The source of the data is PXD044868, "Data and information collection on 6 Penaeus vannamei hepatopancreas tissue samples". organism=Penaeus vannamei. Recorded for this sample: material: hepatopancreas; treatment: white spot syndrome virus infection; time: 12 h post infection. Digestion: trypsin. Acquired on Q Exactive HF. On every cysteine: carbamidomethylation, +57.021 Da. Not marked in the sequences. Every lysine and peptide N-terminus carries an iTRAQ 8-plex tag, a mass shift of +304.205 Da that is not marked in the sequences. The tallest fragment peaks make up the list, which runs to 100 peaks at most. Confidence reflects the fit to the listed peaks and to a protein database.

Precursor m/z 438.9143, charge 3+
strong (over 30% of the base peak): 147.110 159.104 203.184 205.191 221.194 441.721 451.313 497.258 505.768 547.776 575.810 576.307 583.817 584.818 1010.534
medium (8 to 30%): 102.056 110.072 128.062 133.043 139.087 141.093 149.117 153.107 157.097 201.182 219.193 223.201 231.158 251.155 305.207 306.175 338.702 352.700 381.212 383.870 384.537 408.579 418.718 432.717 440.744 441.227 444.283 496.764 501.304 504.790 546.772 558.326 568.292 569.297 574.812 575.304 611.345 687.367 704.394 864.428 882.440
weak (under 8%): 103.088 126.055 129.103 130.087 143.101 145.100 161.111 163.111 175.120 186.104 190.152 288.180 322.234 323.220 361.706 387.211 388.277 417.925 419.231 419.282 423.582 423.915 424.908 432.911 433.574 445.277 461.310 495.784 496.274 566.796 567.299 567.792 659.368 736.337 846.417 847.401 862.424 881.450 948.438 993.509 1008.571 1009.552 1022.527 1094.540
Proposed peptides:
1) GVEGGCK | favoured, 70%
Measured neutral mass: 1313.721 Da
Assignments:
451.313: y_1
611.345: y_2
306.175: y_2^2+
461.310: b_2
704.394: b_5
864.428: b_6
418.718: y_5-H2O^2+
846.417: b_6-H2O
432.911: precursor-H2O^3+
102.056: Imm-E
133.043: Imm-C(cam)